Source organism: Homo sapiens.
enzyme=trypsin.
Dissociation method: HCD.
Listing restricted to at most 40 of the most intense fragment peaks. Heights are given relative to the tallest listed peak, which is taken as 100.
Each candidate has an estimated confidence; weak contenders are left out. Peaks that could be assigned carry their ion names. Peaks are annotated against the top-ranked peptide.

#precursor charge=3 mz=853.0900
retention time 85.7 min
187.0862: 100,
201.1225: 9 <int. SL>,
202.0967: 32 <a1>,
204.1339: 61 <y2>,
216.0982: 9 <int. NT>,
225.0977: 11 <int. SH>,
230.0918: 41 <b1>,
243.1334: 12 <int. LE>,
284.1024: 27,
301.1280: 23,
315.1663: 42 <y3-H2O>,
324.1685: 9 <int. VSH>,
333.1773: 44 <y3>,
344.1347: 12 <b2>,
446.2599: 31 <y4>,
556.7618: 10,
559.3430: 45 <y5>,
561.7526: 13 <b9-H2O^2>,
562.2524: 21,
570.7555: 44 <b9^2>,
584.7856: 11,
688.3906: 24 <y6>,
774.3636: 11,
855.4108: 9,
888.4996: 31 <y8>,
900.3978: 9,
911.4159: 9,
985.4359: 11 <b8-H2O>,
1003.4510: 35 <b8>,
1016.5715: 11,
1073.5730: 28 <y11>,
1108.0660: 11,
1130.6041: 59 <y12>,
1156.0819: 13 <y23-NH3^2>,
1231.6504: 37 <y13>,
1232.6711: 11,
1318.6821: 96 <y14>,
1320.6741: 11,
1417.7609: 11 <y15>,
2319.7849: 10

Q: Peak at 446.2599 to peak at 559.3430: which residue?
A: The step is 113.0831; leucine or isoleucine (L/I) has residue mass 113.0841 and matches it.

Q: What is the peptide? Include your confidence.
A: (+43.01)-WNTEDKVSHVSTGGGASLELLEGK (0.98)

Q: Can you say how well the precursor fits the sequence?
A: That is an error of +1.0 ppm, since the calculated m/z is 853.0891.